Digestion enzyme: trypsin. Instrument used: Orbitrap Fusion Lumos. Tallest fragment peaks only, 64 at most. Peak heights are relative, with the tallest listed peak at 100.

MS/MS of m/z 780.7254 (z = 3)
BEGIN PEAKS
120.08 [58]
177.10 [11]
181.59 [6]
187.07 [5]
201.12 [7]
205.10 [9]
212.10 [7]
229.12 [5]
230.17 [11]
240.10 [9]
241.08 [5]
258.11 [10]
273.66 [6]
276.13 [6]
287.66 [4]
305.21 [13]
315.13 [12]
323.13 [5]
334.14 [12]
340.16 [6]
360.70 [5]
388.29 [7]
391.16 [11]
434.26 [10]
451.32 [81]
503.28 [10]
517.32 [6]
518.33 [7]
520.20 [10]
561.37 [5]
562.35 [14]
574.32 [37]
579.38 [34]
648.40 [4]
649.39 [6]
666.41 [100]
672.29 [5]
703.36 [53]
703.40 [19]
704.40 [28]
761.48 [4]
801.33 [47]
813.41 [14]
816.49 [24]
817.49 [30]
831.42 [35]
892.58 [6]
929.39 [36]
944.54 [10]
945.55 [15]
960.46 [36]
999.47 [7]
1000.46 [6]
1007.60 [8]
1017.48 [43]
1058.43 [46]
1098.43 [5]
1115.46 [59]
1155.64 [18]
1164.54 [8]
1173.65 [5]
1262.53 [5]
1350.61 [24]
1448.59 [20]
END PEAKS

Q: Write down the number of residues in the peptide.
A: Number of residues: 15.

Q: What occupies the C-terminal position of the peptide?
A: The residue is lysine (K).

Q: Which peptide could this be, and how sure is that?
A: (tmtpro)-ES(ph)AEQEGFADILSQK(tmtpro) (very high)

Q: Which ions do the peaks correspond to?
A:
imm(F) 120.08
int(GF-CO) 177.10
int(EG) 187.07
int(LS) 201.12
int(GF) 205.10
int(DI) 229.12
int(EQ-H2O) 240.10
int(EQ) 258.11
int(GFA) 276.13
tag ion 305.21
int(QEG) 315.13
int(EGF) 334.14
int(GFAD) 391.16
b1 434.26
y1 451.32
b2-H3PO4 503.28
y2-H2O 561.37
y2-NH3 562.35
b3-H3PO4 574.32
y2 579.38
y3-H2O 648.40
y3-NH3 649.39
y3 666.41
b3 672.29
b4-H3PO4 703.36
y4-H2O 761.48
b4 801.33
b5-H3PO4 831.42
y5 892.58
b5 929.39
b6-H3PO4 960.46
y6 1007.60
b7-H3PO4 1017.48
b6 1058.43
b7-NH3 1098.43
b7 1115.46
b8-H3PO4 1164.54
b8 1262.53
b10-H3PO4 1350.61
b10 1448.59

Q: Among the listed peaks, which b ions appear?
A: b1, b3, b4, b5, b6, b7, b8 and b10.

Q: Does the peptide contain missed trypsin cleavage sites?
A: Missed sites: 0.

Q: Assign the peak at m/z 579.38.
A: The signal at m/z 579.38 corresponds to y2, namely the last 2 residues (QK), charge 1+.